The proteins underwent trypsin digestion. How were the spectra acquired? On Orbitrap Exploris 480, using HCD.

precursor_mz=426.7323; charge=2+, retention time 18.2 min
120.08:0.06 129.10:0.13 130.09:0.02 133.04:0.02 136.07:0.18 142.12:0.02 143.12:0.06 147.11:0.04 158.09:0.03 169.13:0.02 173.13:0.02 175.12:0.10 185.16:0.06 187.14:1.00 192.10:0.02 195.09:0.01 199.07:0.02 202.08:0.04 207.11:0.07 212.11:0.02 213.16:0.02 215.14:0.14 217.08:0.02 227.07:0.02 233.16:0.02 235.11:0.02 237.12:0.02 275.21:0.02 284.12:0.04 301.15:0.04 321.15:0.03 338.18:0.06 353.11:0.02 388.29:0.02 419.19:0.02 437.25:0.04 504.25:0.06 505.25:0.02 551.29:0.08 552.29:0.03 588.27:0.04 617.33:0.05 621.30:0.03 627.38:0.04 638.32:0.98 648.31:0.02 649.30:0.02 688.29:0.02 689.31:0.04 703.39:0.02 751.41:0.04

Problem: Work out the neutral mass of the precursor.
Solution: 851.450 Da, which is the difference m/z − 1.00728 multiplied by 2.

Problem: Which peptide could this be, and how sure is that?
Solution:
  TLSNVYR: 99%

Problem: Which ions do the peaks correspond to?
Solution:
* 136.07 = imm Y
* 158.09 = y1-17
* 175.12 = y1
* 187.14 = a2
* 202.08 = internal SN
* 215.14 = b2
* 301.15 = internal SNV
* 321.15 = y2-17
* 338.18 = y2
* 437.25 = y3
* 551.29 = y4
* 621.30 = y5-17
* 638.32 = y5
* 751.41 = y6

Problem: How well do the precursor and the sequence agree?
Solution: Taking 426.7323 as the calculated m/z, the error equals -0.1 ppm.

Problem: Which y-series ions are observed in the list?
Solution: y1, y2, y3, y4, y5 and y6.

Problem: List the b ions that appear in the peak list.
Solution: b2.